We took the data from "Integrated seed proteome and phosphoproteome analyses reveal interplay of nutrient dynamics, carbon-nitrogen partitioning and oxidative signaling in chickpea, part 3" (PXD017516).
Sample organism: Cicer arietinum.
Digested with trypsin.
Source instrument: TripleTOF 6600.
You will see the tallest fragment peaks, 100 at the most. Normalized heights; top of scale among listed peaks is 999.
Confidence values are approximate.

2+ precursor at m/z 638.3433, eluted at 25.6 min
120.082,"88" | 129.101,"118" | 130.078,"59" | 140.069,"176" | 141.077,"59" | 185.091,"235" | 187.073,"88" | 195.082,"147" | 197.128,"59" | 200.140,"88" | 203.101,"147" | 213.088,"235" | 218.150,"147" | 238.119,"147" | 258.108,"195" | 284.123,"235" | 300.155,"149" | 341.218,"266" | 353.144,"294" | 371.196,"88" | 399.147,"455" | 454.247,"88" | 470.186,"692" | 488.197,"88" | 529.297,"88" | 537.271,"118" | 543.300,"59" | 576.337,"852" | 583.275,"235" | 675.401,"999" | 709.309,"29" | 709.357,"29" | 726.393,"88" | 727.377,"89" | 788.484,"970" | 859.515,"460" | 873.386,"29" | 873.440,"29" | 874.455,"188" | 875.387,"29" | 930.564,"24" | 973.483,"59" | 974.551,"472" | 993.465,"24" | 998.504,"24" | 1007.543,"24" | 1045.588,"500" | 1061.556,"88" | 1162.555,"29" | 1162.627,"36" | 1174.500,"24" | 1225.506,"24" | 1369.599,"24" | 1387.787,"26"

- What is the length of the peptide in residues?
  It contains 13 residues.

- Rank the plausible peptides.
  ETADALVSTGLAK
Est. probability: 0.99

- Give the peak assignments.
  y1-H2O (129.101) | y2-H2O (200.140) | a2 (203.101) | b2-H2O (213.088) | y2 (218.150) | int(ADA) (258.108) | b3-H2O (284.123) | int(DAL) (300.155) | b4-H2O (399.147) | b5-H2O (470.186) | b5 (488.197) | y6 (576.337) | b6-H2O (583.275) | y7 (675.401) | y8 (788.484) | y9 (859.515) | y10 (974.551) | y11 (1045.588)

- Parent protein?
  Alpha-galactosidase (LOC101503593, A0A1S2XRR9), residues 72 to 84.

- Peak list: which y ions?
  y2, y6, y7, y8, y9, y10 and y11.

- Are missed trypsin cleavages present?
  No missed sites.